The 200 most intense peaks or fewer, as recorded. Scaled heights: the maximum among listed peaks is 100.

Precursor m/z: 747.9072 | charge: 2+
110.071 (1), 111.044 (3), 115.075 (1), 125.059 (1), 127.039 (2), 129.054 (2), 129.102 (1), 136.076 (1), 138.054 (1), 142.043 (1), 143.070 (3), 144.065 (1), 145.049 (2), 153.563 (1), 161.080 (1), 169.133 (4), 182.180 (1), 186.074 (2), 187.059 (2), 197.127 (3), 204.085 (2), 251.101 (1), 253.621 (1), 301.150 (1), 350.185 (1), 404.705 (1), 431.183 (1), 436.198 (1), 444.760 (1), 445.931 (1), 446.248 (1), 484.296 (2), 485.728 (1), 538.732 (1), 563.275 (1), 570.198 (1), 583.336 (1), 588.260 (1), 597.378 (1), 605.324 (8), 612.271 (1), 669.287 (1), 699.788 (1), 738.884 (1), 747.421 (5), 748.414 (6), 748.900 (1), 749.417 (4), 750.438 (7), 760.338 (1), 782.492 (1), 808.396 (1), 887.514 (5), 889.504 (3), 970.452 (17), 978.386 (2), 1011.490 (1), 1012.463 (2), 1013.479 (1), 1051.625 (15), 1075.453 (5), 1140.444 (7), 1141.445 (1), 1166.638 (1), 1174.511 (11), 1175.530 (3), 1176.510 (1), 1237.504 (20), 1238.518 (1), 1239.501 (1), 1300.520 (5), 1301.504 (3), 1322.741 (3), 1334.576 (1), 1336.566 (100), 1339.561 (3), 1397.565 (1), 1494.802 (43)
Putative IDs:
* GDGVDPATGKLPGGRV-(amid) (toss-up, 60%)
Assigned peaks: y5 at 484.296, y6 at 597.378, b7 at 612.271, y8 at 782.492, y11 at 1051.625, y14 at 1322.741, precursor at 1494.802

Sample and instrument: Organism: Caenorhabditis elegans. Sample conditions: material: whole worms (adult hermaphrodites); time: day 2 of adulthood; medium: liquid culture with E. coli OP50; extract: methanol/water/acetic acid peptide extract, delipidated, size-excluded, C18 desalted. Proteolytic digestion was not part of the sample preparation. Source instrument: Q Exactive.